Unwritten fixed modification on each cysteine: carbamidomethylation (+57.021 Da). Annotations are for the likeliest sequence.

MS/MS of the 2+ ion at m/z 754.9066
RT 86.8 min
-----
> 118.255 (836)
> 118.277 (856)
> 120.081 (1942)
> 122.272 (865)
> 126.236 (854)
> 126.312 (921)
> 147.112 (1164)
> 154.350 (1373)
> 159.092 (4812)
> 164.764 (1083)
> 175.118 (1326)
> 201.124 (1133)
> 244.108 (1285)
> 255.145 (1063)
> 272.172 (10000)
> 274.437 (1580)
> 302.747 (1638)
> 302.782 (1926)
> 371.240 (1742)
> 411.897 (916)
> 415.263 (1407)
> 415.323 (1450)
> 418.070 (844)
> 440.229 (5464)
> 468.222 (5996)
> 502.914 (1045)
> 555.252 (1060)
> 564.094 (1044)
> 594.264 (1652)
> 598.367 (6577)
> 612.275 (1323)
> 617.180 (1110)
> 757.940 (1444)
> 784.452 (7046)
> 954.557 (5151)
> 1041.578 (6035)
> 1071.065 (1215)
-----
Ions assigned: 159.092 (immonium W), 175.118 (y1), 244.108 (int(GW)), 255.145 (y2-NH3), 272.172 (y2), 371.240 (y3), 440.229 (a4), 468.222 (b4), 555.252 (b5), 594.264 (b6-H2O), 598.367 (y6), 612.275 (b6), 784.452 (y7), 954.557 (y9), 1041.578 (y10)
Putative peptide: (pyro)-QLGWSGLWGGLVPR, probability 99%
Modified residues: cyclisation to pyroglutamate on the N-terminus
Monoisotopic mass: 1507.7936 Da
Matched intensity: 69%
Bonds covered: 8 of 13
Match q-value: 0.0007
Source protein: Phosphate carrier protein, mitochondrial (Mpcp1, Q7JUS9)
Organism: Drosophila melanogaster
Precursor neutral mass: 1507.799 Da
Order not shown by the fragments: Q1-W4, G9-L11

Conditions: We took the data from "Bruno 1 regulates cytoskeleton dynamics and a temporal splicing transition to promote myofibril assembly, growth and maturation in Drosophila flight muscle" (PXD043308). Material from Drosophila melanogaster was analysed. Conditions of this sample: material: flight muscle. The digestion used trypsin. The mass spectrometer used was Q Exactive HF, with HCD as the fragmentation method.